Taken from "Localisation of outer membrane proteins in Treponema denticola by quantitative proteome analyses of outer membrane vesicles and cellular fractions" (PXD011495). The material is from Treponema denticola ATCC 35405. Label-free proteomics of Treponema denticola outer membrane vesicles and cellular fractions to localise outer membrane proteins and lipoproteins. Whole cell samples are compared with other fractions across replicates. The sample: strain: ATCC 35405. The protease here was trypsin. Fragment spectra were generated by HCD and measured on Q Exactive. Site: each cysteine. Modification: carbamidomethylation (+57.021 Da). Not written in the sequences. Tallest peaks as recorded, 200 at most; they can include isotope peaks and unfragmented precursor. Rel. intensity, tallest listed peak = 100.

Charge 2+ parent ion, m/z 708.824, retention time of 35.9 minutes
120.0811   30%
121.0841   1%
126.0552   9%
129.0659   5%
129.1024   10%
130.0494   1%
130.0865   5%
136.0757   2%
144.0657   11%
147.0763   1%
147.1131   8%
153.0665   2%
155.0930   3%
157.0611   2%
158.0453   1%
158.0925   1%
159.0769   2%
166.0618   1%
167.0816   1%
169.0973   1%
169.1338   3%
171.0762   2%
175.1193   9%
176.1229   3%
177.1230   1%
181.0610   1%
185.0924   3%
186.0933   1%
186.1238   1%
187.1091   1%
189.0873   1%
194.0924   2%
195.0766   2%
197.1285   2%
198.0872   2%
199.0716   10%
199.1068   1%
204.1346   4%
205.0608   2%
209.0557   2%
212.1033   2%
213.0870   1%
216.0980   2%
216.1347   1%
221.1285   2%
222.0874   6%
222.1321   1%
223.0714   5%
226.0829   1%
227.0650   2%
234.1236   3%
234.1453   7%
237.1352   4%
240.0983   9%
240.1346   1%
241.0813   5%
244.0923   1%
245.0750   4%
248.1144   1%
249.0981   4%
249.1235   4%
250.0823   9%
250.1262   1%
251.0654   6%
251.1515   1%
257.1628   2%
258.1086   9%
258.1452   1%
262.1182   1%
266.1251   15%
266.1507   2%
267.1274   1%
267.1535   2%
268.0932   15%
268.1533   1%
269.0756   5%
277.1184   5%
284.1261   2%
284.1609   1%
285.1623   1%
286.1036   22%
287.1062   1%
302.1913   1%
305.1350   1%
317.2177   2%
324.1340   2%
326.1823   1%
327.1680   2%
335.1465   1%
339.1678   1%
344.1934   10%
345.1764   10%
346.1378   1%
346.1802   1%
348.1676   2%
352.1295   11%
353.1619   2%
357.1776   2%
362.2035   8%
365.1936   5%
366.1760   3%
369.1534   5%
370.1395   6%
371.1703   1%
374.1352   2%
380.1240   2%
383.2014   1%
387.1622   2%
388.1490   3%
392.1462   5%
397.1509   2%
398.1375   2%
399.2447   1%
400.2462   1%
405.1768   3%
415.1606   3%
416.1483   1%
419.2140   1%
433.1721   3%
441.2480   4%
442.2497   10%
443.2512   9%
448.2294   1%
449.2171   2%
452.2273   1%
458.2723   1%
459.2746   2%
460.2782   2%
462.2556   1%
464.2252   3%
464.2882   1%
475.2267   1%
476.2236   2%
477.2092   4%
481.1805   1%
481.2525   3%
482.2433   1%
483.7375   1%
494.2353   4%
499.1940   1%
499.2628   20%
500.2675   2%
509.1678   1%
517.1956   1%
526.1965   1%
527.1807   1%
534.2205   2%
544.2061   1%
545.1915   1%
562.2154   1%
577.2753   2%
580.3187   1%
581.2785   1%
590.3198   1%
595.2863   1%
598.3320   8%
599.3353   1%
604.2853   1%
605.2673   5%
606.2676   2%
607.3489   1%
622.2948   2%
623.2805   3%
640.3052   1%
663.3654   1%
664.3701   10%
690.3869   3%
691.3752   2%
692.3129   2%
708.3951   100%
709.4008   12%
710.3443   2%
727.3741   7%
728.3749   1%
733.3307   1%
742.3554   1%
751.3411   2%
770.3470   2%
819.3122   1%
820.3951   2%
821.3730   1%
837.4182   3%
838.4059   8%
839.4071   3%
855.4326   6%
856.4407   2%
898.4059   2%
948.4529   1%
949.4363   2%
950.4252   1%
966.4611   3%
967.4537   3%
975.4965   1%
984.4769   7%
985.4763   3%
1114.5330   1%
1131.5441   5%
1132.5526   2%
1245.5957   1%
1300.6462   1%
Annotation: 120.0811 -> F immonium | 121.0841 -> F immonium M+1 | 129.1024 -> y(1)-H2O | 130.0865 -> y(1)-NH3 | 144.0657 -> a(1) | 147.1131 -> y(1) | 198.0872 -> int QS-H2O | 216.0980 -> int QS | 216.1347 -> y(2)-H2O | 234.1236 -> int NF-CO | 234.1453 -> y(2) | 237.1352 -> int VH | 249.1235 -> int FE-CO | 250.1262 -> int FE-CO M+1 | 258.1086 -> a(2) | 262.1182 -> int NF | 266.1251 -> int HQ | 267.1274 -> int HQ M+1 | 268.0932 -> b(2)-H2O | 269.0756 -> b(2)-NH3 | 277.1184 -> int FE | 286.1036 -> b(2) | 287.1062 -> b(2) M+1 | 339.1678 -> int QEV-H2O | 344.1934 -> y(3)-H2O | 345.1764 -> y(3)-NH3 | 346.1802 -> y(3)-NH3 M+1 | 348.1676 -> int EVH-H2O | 357.1776 -> int QEV | 362.2035 -> y(3) | 365.1936 -> int VHQ | 366.1760 -> int EVH | 405.1768 -> a(3) | 415.1606 -> b(3)-H2O | 416.1483 -> b(3)-NH3 | 419.2140 -> y(7)-H2O²⁺ | 433.1721 -> b(3) | 452.2273 -> int VHQS | 481.2525 -> y(4)-H2O | 483.7375 -> y(8)-H2O²⁺ | 494.2353 -> int QEVH | 499.2628 -> y(4) | 500.2675 -> y(4) M+1 | 534.2205 -> a(4) | 544.2061 -> b(4)-H2O | 545.1915 -> b(4)-NH3 | 562.2154 -> b(4) | 580.3187 -> y(5)-H2O | 598.3320 -> y(5) | 599.3353 -> y(5) M+1 | 727.3741 -> y(6) | 728.3749 -> y(6) M+1 | 819.3122 -> b(6) | 837.4182 -> y(7)-H2O | 838.4059 -> y(7)-NH3 | 839.4071 -> y(7)-NH3 M+1 | 855.4326 -> y(7) | 856.4407 -> y(7) M+1 | 966.4611 -> y(8)-H2O | 967.4537 -> y(8)-NH3 | 984.4769 -> y(8) | 985.4763 -> y(8) M+1 | 1131.5441 -> y(9) | 1132.5526 -> y(9) M+1 | 1245.5957 -> y(10)
Candidate sequences: {"(ac)-ENFEQEVHQSK": "favoured"}
Measured neutral mass: 1415.633 Da